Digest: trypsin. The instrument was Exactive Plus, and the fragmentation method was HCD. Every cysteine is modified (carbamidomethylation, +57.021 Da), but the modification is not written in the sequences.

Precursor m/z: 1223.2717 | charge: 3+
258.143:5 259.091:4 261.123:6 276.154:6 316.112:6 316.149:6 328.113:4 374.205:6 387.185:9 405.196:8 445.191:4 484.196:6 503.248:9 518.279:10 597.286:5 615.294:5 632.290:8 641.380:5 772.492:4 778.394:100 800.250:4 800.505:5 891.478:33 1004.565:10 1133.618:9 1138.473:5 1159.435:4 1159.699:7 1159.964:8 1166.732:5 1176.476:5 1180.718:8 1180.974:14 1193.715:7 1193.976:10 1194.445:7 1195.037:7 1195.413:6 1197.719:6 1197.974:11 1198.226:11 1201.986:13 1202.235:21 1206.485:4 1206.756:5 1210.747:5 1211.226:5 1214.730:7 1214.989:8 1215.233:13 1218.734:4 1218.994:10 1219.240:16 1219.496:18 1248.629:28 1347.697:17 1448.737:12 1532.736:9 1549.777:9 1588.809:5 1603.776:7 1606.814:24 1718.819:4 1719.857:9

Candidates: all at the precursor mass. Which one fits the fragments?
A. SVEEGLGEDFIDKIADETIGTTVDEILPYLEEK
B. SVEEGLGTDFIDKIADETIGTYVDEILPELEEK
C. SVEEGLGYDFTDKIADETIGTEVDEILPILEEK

A. How many b and y ions does each candidate match? 15 for A, 6 for B and 6 for C.

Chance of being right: 99%
Explained peaks:
| m/z | ion |
|---|---|
| 276.154 | y2 |
| 405.196 | y3 |
| 518.279 | y4 |
| 778.394 | y6 |
| 891.478 | y7 |
| 1004.565 | y8 |
| 1248.629 | y10 |
| 1347.697 | y11 |
| 1448.737 | y12 |
| 1606.814 | y14 |
| 316.149 | b3 |
| 445.191 | b4 |
| 615.294 | b6 |
| 1532.736 | b14 |
| 1603.776 | b15 |
| 258.143 | y2-H2O |
| 387.185 | y3-H2O |
| 1588.809 | y14-H2O |
| 484.196 | b5-H2O |
| 597.286 | b6-H2O |
| 259.091 | internal EE |
| 261.123 | internal PY |
| 316.112 | internal EEG |
| 374.205 | internal LPY |
| 503.248 | internal PYLE |
| 632.290 | internal PYLEE |